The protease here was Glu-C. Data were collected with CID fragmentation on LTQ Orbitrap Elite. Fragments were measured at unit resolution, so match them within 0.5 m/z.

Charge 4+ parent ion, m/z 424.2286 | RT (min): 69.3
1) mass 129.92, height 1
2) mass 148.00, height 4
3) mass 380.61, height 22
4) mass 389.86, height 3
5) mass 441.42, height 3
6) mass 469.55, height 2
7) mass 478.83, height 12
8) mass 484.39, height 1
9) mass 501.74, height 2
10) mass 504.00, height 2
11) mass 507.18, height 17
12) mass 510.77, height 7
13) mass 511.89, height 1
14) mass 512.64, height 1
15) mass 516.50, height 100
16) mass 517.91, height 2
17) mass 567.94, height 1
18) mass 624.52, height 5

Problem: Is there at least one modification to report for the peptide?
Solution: Yes, report carbamidomethylation on C2.

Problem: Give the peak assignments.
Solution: 148.00 -> y1 | 380.61 -> b6-H2O++ | 389.86 -> b6++ | 478.83 -> b11+++ | 504.00 -> b8++ | 516.50 -> b12+++ | 624.52 -> b10++

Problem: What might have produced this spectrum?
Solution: YC[Carbamidomethyl]KRAVPMKIWIE
Certainty: 98%